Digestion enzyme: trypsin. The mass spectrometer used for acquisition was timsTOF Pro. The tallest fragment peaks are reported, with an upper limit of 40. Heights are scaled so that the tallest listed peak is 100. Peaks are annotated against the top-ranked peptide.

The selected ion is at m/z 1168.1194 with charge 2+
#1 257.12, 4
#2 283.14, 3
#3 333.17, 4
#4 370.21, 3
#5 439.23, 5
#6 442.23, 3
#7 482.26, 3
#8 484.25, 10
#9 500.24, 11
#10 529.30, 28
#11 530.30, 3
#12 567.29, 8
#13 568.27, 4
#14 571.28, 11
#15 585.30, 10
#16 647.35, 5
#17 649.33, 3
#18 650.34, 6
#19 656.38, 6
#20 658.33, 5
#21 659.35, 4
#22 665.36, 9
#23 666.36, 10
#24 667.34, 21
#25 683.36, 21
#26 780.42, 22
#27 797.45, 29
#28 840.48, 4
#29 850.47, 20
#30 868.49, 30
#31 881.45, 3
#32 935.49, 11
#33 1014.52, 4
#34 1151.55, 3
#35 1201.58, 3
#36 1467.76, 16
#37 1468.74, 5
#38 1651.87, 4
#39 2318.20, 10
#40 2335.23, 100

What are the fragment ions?
333.17: y3
529.30: y5
658.33: y6
1014.52: y9
1467.76: y13
1651.87: y15
257.12: b3
370.21: b4
484.25: b5
585.30: b6
797.45: b8
868.49: b9
567.29: b6-18
568.27: b6-17
666.36: b7-18
667.34: b7-17
780.42: b8-17
850.47: b9-18
2335.23: p

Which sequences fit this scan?
#1 AANLNTVLAPVAWEQVEPVEGK | 99%

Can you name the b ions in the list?
b3, b4, b5, b6, b8 and b9.

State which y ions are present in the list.
y3, y5, y6, y9, y13 and y15.